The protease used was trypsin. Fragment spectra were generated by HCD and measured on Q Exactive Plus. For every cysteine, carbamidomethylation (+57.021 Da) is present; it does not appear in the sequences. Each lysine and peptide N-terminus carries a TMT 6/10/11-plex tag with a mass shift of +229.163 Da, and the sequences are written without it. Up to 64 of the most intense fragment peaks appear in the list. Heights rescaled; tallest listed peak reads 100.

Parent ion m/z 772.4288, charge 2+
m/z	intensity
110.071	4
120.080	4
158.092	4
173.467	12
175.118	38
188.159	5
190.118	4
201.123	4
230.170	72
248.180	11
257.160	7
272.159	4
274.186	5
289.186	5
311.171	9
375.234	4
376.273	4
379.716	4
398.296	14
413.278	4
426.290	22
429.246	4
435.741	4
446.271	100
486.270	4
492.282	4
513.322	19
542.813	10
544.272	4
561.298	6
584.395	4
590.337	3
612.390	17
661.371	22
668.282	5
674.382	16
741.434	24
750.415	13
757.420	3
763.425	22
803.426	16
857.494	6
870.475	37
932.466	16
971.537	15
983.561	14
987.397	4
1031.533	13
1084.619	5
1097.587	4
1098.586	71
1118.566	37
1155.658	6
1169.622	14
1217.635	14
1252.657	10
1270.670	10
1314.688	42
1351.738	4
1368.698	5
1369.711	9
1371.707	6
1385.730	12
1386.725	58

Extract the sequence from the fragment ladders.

The 2+ precursor ion, m/z 772.4288, has neutral mass 1542.843 Da.

The y-ion series, read from the C-terminus, with a start of 19.018 (water plus a proton):
y1 175.118: +156.100 = R
y2 274.186: +99.068 = V
y3 375.234: +101.048 = T
y4 446.271: +71.037 = A
y5 561.298: +115.027 = D
y6 674.382: +113.084 = L/I
y7 803.426: +129.044 = E
y8 932.466: +129.040 = E
y9 1031.533: +99.067 = V
y10 1118.566: +87.033 = S
y11 1217.635: +99.069 = V
Between the last y ion and the whole peptide (MH+): 326.22 = P with the terminal +229.16

b ladder as read from the N-terminus, with a proton (1.007) as the base:
b2 426.290: +425.283 = a gap, perhaps P + V, after taking off the terminal +229.16
b3 513.322: +87.032 = S
b4 612.390: +99.068 = V
b5 741.434: +129.044 = E
b6 870.475: +129.041 = E
b7 983.561: +113.086 = L/I
b8 1098.586: +115.025 = D
b9 1169.622: +71.036 = A
b10 1270.670: +101.048 = T
From the last b ion to the whole peptide (MH+, less water): 255.17 = a gap, perhaps R + V

Matched peptide: PVSVEELDATVR. Calculated mass: 1542.846 Da. These steps cannot tell L from I.

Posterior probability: 99%
Annotation: y1 (175.12) | y2 (274.19) | y3 (375.23) | y4 (446.27) | y5 (561.30) | y6 (674.38) | y7 (803.43) | y8 (932.47) | y9 (1031.53) | y10 (1118.57) | y11 (1217.64) | b2 (426.29) | b3 (513.32) | b4 (612.39) | b5 (741.43) | b6 (870.48) | b7 (983.56) | b8 (1098.59) | b9 (1169.62) | b10 (1270.67) | y1-NH3 (158.09) | y2-NH3 (257.16) | y4-NH3 (429.25) | y5-NH3 (544.27) | b10-H2O (1252.66) | b11-H2O (1351.74) | a2 (398.30) | a4 (584.40) | precursor-H2O++ (763.43) | int. TV (201.12) | int. ATV (272.16) | cleaved tag (230.17)